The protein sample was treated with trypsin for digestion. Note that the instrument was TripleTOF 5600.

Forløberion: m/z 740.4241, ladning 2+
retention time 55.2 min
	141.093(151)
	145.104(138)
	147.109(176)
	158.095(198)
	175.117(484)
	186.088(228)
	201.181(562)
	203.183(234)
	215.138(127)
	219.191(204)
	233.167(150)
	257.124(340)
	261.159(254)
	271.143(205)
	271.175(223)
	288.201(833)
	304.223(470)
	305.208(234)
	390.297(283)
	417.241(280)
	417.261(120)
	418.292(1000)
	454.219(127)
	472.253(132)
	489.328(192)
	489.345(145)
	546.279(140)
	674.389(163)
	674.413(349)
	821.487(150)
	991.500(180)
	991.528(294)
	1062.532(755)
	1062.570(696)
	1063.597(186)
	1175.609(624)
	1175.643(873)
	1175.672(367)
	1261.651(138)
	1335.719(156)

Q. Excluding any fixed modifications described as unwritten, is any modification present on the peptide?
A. Yes, it has an iTRAQ 8-plex tag on the N-terminus.

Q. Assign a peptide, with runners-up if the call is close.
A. (+304.21)-LAGQFLEELR
Certainty: almost certain, 99%

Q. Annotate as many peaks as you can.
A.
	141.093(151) [unknown]
	145.104(138) [unknown]
	147.109(176) [unknown]
	158.095(198) [y1-NH3+]
	175.117(484) [y1+]
	186.088(228) [unknown]
	201.181(562) [unknown]
	203.183(234) [unknown]
	215.138(127) [unknown]
	219.191(204) [unknown]
	233.167(150) [unknown]
	257.124(340) [internal AGQ]
	261.159(254) [internal FL]
	271.143(205) [unknown]
	271.175(223) [y2-NH3+]
	288.201(833) [y2+]
	304.223(470) [unknown]
	305.208(234) [whole tag]
	390.297(283) [a1+]
	417.241(280) [y3+]
	417.261(120) [unknown]
	418.292(1000) [b1+]
	454.219(127) [unknown]
	472.253(132) [unknown]
	489.328(192) [b2+]
	489.345(145) [unknown]
	546.279(140) [y4+]
	674.389(163) [unknown]
	674.413(349) [b4+]
	821.487(150) [b5+]
	991.500(180) [unknown]
	991.528(294) [y8+]
	1062.532(755) [unknown]
	1062.570(696) [y9+]
	1063.597(186) [b7+]
	1175.609(624) [b8-NH3+]
	1175.643(873) [unknown]
	1175.672(367) [unknown]
	1261.651(138) [unknown]
	1335.719(156) [unknown]

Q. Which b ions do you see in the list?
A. b1, b2, b4, b5 and b7.

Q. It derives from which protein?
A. Myelin-oligodendrocyte glycoprotein (Mog, Q63345), residues 233 to 242.

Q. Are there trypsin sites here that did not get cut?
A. No site was missed.